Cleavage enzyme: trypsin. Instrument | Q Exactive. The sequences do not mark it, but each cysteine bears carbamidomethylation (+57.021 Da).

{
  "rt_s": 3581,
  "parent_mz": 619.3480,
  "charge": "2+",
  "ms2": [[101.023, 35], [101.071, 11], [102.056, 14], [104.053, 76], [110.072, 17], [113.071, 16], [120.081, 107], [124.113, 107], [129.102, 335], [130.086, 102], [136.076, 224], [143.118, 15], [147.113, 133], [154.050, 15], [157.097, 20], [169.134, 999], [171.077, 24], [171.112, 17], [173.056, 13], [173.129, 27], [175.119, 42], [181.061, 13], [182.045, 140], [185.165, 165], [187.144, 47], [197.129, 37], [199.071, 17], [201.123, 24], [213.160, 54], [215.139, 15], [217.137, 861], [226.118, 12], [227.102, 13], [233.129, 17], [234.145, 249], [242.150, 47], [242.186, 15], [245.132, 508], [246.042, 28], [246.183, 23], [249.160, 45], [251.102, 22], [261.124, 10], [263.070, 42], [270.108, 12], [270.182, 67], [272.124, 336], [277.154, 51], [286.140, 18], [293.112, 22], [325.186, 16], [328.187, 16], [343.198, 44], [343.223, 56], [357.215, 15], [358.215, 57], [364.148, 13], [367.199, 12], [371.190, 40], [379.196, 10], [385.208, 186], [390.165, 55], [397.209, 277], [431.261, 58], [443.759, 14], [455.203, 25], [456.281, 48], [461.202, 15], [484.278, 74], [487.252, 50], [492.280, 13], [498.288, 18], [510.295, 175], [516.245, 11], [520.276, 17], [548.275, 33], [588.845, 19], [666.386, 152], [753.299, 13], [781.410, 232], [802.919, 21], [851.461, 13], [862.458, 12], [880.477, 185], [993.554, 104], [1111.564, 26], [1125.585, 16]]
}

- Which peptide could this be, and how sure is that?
  LMLVDGVLYSK [99%]

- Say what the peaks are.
  immonium M at 104.053; y1-H2O+ at 129.102; y1-NH3+ at 130.086; immonium Y at 136.076; y1+ at 147.113; GV internal at 157.097; DG internal at 173.056; LV-CO internal at 185.165; LV internal at 213.160; a2+ at 217.137; y2+ at 234.145; b2+ at 245.132; LY-CO internal at 249.160; YS internal at 251.102; GVL internal at 270.182; VDG internal at 272.124; LY internal at 277.154; y6-NH3++ at 325.186; LVD internal at 328.187; b3+ at 358.215; VDGV internal at 371.190; y3-H2O+ at 379.196; LVDG internal at 385.208; y3+ at 397.209; y4-H2O+ at 492.280; y4+ at 510.295; y6+ at 666.386; y7+ at 781.410; y8-H2O+ at 862.458; y8+ at 880.477; y9+ at 993.554

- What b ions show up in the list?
  b2 and b3.

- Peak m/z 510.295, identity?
  That's y4+ at m/z 510.295, in other words the last 4 residues (LYSK), charge 1+.